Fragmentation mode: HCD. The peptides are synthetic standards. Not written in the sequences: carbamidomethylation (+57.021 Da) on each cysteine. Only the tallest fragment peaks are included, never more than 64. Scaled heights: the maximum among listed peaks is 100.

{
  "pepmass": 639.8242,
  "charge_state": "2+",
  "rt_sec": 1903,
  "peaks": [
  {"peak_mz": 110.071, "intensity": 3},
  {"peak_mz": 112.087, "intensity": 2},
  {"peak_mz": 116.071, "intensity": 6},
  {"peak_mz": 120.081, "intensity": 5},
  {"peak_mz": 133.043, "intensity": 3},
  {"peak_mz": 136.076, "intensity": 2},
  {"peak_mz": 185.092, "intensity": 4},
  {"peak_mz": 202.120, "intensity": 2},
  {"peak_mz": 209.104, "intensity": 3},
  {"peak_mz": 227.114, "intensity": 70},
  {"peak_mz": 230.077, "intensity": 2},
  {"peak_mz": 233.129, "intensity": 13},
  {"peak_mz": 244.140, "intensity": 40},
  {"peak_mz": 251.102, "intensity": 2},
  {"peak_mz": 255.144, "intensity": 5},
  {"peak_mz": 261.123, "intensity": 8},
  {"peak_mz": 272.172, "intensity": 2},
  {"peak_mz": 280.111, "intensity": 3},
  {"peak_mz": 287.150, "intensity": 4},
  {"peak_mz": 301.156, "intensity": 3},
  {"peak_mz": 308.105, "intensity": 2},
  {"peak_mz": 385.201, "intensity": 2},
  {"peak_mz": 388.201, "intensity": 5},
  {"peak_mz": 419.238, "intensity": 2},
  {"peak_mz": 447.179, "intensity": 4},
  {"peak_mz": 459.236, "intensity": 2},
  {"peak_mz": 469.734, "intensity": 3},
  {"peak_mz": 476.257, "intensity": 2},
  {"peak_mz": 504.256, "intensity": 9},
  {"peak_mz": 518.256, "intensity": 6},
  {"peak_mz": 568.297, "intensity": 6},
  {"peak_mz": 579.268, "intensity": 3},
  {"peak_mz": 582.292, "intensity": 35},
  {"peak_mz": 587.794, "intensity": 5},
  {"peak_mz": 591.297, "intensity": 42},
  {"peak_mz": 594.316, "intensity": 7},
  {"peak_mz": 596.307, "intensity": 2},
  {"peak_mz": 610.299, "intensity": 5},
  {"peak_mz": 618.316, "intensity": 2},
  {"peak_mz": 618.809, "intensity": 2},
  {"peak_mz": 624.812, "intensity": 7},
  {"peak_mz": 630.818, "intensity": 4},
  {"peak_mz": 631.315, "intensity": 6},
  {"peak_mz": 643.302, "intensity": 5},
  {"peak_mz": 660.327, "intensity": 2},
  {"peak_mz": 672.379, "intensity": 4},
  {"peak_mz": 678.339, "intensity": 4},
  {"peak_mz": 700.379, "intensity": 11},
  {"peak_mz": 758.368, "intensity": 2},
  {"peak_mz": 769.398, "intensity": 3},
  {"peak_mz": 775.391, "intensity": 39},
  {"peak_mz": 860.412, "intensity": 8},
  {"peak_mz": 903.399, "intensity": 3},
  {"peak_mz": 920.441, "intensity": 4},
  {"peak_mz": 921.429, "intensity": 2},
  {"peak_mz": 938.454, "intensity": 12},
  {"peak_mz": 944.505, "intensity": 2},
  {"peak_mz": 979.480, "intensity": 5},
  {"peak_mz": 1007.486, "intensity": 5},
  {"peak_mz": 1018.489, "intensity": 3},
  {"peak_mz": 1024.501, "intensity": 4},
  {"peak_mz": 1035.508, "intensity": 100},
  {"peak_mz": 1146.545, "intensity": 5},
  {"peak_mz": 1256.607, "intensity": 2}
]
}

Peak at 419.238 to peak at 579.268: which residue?
Here the gap is 160.030, a match for cysteine (C) with carbamidomethylation with its residue mass of 160.031.

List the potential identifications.
- SRPYPVCFRP (confidence 99%)

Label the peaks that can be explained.
112.087	imm R-NH3
116.071	y1
120.081	imm F
133.043	imm C(cam)
136.076	imm Y
227.114	b2-NH3
233.129	PY-CO internal
244.140	b2
255.144	y2-NH3
261.123	PY internal
272.172	y2
280.111	CF-CO internal
301.156	b5(2+)
308.105	CF internal
388.201	y6(2+)
419.238	y3
469.734	y7(2+)
504.256	b4
518.256	y8(2+)
579.268	y4
582.292	b9(2+)
587.794	y9-NH3(2+)
596.307	y9(2+)
630.818	prec-H2O(2+)
631.315	prec-NH3(2+)
660.327	PVCFR internal
672.379	a6
678.339	y5
700.379	b6
758.368	y6-NH3
775.391	y6
860.412	b7
921.429	y7-NH3
938.454	y7
979.480	a8
1007.486	b8
1018.489	y8-NH3
1035.508	y8
1146.545	b9-NH3